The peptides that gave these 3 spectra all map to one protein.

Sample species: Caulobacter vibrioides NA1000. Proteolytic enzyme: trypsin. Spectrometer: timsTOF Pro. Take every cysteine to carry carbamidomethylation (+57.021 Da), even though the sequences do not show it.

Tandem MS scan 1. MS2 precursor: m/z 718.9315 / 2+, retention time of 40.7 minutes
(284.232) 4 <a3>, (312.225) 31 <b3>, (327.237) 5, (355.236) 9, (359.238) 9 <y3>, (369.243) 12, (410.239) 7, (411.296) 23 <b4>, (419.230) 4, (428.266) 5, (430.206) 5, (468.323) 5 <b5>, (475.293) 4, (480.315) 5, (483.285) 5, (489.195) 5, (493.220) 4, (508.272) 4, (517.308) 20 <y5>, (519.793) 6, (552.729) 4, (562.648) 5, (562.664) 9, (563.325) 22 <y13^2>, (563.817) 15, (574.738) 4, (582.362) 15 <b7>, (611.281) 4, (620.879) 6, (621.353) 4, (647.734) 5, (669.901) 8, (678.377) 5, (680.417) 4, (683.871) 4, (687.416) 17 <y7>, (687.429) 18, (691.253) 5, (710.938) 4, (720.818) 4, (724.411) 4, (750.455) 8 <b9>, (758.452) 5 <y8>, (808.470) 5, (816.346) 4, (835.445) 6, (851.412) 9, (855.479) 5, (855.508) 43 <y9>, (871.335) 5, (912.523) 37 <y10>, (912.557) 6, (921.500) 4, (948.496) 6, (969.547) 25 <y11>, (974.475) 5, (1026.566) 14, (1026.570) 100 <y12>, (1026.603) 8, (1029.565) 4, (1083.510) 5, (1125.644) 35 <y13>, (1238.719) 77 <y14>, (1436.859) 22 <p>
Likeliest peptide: VVIVGGGPAGLSAAIR - 99%

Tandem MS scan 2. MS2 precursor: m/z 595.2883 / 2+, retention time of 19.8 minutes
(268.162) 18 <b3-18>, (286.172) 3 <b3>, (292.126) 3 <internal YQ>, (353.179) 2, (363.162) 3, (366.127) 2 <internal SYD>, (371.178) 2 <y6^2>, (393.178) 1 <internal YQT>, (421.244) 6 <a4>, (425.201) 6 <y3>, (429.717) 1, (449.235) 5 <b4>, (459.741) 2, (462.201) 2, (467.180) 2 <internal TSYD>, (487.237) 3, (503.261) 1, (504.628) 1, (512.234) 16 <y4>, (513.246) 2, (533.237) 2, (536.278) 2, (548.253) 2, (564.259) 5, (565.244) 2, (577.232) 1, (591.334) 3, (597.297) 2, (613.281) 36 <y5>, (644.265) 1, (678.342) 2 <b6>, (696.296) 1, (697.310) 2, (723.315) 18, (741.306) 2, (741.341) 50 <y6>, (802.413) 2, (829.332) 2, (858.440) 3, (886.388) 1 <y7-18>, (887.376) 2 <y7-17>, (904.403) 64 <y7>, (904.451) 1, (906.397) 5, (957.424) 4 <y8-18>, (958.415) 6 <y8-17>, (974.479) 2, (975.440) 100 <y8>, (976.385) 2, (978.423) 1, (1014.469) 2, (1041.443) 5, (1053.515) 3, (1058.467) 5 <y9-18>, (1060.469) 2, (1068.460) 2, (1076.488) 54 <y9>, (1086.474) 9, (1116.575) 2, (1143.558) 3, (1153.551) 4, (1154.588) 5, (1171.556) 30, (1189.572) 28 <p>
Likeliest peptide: LTAYQTSYDK - 99%

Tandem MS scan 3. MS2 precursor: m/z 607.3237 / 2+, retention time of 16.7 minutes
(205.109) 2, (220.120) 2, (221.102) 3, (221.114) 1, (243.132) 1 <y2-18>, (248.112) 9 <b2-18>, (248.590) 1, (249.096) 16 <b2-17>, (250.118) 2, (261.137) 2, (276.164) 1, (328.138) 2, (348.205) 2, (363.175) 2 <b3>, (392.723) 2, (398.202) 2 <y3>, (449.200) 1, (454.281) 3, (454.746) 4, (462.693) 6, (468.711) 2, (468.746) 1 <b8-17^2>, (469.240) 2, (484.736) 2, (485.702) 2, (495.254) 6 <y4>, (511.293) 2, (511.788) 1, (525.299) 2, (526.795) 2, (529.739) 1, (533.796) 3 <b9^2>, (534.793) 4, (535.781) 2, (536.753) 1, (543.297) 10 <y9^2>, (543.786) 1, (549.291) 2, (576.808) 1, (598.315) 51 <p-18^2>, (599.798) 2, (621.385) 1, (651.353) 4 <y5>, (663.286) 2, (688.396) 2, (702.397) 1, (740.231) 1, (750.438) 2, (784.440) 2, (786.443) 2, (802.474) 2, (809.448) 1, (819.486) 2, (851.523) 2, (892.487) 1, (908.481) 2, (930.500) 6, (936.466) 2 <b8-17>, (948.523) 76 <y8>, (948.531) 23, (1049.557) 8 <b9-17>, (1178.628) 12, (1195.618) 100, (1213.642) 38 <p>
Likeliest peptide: QHPTVRPHLE - 99%

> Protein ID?
Electron transfer flavoprotein-ubiquinone oxidoreductase (fzeA, A0A0H3C7Z9).

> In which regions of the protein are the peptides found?
VVIVGGGPAGLSAAIR (14-29), QHPTVRPHLE (287-296), LTAYQTSYDK (369-378).

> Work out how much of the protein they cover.
A total of 36 of 558 residues (6%).